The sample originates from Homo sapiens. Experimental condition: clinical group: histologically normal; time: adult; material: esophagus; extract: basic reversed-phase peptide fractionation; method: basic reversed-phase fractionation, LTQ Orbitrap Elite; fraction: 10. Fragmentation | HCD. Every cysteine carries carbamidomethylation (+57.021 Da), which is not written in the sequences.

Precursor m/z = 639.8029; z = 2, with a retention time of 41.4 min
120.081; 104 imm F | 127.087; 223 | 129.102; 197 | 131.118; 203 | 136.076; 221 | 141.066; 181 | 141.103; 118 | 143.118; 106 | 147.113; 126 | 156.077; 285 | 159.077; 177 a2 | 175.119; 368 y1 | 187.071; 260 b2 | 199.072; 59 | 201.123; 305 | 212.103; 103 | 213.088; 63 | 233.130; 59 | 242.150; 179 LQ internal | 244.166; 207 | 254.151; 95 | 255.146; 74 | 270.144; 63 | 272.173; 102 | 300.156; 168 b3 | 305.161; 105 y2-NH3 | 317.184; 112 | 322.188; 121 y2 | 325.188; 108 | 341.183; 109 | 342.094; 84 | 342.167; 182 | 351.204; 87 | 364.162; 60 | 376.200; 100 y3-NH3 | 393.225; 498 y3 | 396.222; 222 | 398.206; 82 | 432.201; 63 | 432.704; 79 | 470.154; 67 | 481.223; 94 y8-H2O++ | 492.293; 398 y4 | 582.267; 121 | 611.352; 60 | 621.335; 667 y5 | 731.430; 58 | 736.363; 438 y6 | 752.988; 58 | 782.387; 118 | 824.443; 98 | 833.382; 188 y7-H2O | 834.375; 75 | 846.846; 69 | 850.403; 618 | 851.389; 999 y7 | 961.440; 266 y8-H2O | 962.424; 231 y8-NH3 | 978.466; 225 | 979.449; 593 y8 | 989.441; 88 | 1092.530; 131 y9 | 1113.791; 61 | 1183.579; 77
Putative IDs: {"ADLQN[Deamidated]DEVAFR": 0.70, "ADLQ[Deamidated]NDEVAFR": 0.30}